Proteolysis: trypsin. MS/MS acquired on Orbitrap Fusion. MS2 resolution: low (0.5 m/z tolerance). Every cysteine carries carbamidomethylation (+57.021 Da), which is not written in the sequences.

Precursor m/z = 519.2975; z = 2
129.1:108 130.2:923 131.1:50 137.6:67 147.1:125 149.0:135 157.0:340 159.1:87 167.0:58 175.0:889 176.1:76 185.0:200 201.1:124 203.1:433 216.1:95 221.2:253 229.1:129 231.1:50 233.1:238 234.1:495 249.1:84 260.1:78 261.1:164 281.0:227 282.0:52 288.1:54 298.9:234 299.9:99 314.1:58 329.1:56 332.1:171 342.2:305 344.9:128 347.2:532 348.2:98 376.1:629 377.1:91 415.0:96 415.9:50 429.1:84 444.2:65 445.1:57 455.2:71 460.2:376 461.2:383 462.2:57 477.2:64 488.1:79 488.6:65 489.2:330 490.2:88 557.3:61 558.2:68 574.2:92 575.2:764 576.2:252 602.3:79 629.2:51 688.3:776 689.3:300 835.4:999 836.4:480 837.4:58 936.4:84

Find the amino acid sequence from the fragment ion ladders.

Precursor m/z = 519.2975, charge = 2+, neutral mass = 1036.580 Da.

y ions, from the C-terminus, starting at water plus a proton (19.018):
y1 147.1: +128.1 = K/Q
y2 234.1: +87.0 = S
y3 347.2: +113.1 = L/I
y4 460.2: +113.0 = L/I
y5 575.2: +115.0 = D
y6 688.3: +113.1 = L/I
y7 835.4: +147.1 = F
y8 936.4: +101.0 = T
What remains between the final y ion and the whole peptide (MH+)? 101.2 = T

Result: TTFLDILSK, 1036.580 Da (calculated). The masses do not tell L from I or K from Q, so that choice is not read from the ladders.

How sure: near certain, 99%
Peak identities:
- y1-H2O, 129.1
- y1, 147.1
- a2, 175.0
- b2-H2O, 185.0
- b2, 203.1
- y2-H2O, 216.1
- y2, 234.1
- y5(2+), 288.1
- y3-H2O, 329.1
- b3-H2O, 332.1
- y6(2+), 344.9
- y3, 347.2
- y4, 460.2
- y5-H2O, 557.3
- y5-NH3, 558.2
- y5, 575.2
- y5+i, 576.2
- y6, 688.3
- y6+i, 689.3
- y7, 835.4
- y7+i, 836.4
- y8, 936.4